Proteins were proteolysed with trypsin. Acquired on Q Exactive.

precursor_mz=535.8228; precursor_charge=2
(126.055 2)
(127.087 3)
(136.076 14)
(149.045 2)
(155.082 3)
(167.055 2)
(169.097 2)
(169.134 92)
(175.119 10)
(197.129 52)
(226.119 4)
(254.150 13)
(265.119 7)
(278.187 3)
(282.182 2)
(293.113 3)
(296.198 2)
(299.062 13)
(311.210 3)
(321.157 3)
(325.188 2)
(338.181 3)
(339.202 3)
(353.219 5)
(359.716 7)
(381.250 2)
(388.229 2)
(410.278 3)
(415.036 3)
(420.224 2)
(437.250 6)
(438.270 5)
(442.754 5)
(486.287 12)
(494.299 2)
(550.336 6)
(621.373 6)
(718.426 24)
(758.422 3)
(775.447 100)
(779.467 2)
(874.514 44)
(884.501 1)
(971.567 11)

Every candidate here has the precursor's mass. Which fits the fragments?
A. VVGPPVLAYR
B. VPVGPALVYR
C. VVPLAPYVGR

B fits best. Match counts for b and y ions: 8 for A, 15 for B and 6 for C.

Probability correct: 99%
Peaks accounted for: 775.447 (y7) | 169.134 (a2) | 197.129 (b2) | 874.514 (y8) | 718.426 (y6) | 136.076 (Imm-Y) | 254.150 (int PVG) | 486.287 (y9^2+) | 971.567 (y9) | 175.119 (y1) | 359.716 (y6^2+) | 550.336 (y4) | 621.373 (y5) | 437.250 (y3) | 353.219 (b4) | 226.119 (int GPA) | 338.181 (y2) | 339.202 (int GPAL) | 758.422 (y7-NH3) | 155.082 (int GP) | 321.157 (y2-NH3) | 278.187 (b3-H2O) | 127.087 (int GP-CO) | 296.198 (b3) | 282.182 (int PAL) | 388.229 (y7^2+) | 420.224 (y3-NH3) | 381.250 (int PALV) | 169.097 (int PA) | 325.188 (int VGPA)